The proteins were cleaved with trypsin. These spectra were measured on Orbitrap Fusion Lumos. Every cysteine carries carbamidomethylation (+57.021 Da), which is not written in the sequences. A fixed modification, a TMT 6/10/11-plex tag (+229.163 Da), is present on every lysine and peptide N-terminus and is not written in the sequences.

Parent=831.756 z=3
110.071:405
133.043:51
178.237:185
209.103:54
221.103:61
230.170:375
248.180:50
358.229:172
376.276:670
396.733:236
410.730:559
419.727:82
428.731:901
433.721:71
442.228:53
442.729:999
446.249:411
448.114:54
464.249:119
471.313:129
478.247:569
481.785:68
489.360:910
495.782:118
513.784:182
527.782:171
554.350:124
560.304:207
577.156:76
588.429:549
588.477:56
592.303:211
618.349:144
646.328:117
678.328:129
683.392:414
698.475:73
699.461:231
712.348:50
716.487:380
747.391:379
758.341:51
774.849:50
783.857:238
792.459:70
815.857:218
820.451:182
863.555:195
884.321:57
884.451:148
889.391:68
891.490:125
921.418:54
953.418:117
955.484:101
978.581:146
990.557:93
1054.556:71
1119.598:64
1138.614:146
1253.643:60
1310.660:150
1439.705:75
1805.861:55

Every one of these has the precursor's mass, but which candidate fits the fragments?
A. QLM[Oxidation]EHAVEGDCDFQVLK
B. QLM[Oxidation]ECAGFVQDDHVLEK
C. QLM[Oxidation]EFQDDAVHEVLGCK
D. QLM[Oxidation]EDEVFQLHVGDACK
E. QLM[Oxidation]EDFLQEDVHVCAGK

A, which is QLM[Oxidation]EHAVEGDCDFQVLK. Matched b and y ion counts: 26 for A, 5 for B, 5 for C, 5 for D and 5 for E.

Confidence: confident, 99%
Explained peaks:
110.071,imm. H
133.043,imm. C(cam)
209.103,int(HA)
230.170,whole tag
358.229,b1
376.276,y1
433.721,b5-H2O^2+
442.729,b5^2+
448.114,int(GDCD)
471.313,b2
478.247,b6^2+
489.360,y2
527.782,b7^2+
554.350,b3-CH4SO
588.429,y3
592.303,b8^2+
618.349,b3
678.328,b10^2+
683.392,b4-CH4SO
698.475,y4-H2O
699.461,y4-NH3
716.487,y4
747.391,b4
758.341,b11^2+
815.857,b12^2+
820.451,b5-CH4SO
863.555,y5
884.451,b5
889.391,b13^2+
891.490,b6-CH4SO
953.418,b14^2+
955.484,b6
978.581,y6
990.557,b7-CH4SO
1054.556,b7
1119.598,b8-CH4SO
1138.614,y7
1253.643,y8
1310.660,y9
1439.705,y10